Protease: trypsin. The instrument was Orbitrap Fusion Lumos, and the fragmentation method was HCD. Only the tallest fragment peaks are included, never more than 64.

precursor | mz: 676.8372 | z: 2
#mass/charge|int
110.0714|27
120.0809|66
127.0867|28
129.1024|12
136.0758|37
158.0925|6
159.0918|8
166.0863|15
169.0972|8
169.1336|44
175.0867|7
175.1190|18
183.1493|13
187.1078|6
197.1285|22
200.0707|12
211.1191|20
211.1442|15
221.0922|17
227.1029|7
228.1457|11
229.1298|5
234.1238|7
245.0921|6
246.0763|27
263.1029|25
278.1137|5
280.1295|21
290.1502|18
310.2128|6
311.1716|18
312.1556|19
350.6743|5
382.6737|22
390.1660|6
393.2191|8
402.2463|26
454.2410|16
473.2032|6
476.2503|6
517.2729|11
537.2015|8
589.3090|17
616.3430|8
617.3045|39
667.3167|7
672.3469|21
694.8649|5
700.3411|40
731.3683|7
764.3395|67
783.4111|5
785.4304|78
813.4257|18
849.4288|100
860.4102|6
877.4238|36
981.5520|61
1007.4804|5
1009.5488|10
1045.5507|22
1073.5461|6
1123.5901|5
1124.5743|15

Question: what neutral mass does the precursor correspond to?
1351.660 Da [(m/z − 1.00728) × 2].

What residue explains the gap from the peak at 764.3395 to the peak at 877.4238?
The two peaks differ by 113.0843; this matches leucine or isoleucine (L/I), residue mass 113.0841.

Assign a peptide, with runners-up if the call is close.
ARPEYM[Oxidation]IPVNF
Chance of being right: 99%

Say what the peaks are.
120.08 -> imm F | 136.08 -> imm Y | 166.09 -> y1 | 211.12 -> b2-NH3 | 228.15 -> b2 | 263.10 -> y2-NH3 | 280.13 -> y2 | 310.21 -> IPV internal | 311.17 -> PVN internal | 382.67 -> b6++ | 390.17 -> PEY internal | 454.24 -> b4 | 476.25 -> y4 | 537.20 -> PEYM[Oxidation] internal | 589.31 -> a5 | 617.30 -> b5 | 700.34 -> b6-CH4SO | 764.34 -> b6 | 813.43 -> b7-CH4SO | 849.43 -> a7 | 877.42 -> b7 | 1009.55 -> b9-CH4SO | 1045.55 -> a9 | 1073.55 -> b9 | 1123.59 -> b10-CH4SO

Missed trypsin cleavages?
None were missed.

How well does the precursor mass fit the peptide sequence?
The m/z should be 676.8370 in theory, so the error is +0.3 ppm.

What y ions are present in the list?
y1, y2 and y4.